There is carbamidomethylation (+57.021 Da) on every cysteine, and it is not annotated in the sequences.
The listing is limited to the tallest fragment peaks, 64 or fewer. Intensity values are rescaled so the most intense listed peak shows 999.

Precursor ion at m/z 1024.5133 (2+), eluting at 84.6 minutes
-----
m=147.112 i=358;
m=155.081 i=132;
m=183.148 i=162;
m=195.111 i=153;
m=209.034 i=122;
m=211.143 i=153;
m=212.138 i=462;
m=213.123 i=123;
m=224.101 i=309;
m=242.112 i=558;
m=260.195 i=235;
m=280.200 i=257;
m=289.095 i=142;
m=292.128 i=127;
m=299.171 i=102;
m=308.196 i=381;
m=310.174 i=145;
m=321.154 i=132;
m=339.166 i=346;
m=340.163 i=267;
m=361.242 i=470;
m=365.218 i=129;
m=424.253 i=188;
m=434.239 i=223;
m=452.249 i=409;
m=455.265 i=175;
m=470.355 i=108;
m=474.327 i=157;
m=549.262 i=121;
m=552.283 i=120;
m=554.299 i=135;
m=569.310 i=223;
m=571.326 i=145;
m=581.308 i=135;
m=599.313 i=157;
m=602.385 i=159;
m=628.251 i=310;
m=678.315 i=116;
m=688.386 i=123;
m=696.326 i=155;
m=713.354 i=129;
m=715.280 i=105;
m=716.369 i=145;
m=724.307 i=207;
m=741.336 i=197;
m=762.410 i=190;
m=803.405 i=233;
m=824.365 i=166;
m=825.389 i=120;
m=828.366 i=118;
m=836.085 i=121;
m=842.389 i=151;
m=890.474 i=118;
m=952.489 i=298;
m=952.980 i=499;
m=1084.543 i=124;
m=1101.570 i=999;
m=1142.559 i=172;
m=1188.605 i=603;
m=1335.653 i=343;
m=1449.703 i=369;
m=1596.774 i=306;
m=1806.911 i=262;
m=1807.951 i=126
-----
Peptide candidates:
#1 SGPPLFNFSPNQCQITLK: 99%
Mods: only the fixed ones
Chemical formula: C92H142N24O27S
Mass error: -3.7 ppm
Source protein: Lipoprotein (NITMOv2_0409, A0A0K2G7D5)
Protein positions: 71-88
Protein's organism: Nitrospira moscoviensis
Order not shown by the fragments: S1-G2, P10-N11
Annotation: 147.112 (y1 +K) | 260.195 (y2 +L) | 361.242 (y3 +T) | 474.327 (y4 +I) | 602.385 (y5 +Q) | 762.410 (y6 +C) | 890.474 (y7 +Q) | 1101.570 (y9 +PN) | 1188.605 (y10 +S) | 1335.653 (y11 +F) | 1449.703 (y12 +N) | 1596.774 (y13 +F) | 1806.911 (y15 +PL) | 952.489 (y16²⁺ +P) | 242.112 (b3 +SGP) | 339.166 (b4 +P) | 452.249 (b5 +L) | 599.313 (b6 +F) | 713.354 (b7 +N) | 1084.543 (y9-NH3) | 224.101 (b3-H2O) | 321.154 (b4-H2O) | 434.239 (b5-H2O) | 581.308 (b6-H2O) | 696.326 (b7-NH3) | 424.253 (a5) | 155.081 (GP internal) | 183.148 (PL-CO internal) | 195.111 (PP internal) | 211.143 (PL internal) | 289.095 (QC internal) | 308.196 (PPL internal) | 340.163 (PNQ internal) | 365.218 (GPPL internal) | 455.265 (PPLF internal) | 628.251 (PNQCQ internal) | 716.369 (PPLFNF internal) | 741.336 (PNQCQI internal)

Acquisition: Taxonomy: Nitrospira moscoviensis. Sample conditions: run type: fraction series; strain: M-1; genome: NZ_CP011801.1; material: cells; medium: NOB mineral salts medium with nitrite; setting: membrane bioreactor, steady state; extract: soluble protein fraction, high pH reversed-phase fractionated; fraction: high pH fraction 7. The digesting enzyme was trypsin. For these measurements the instrument was Q Exactive.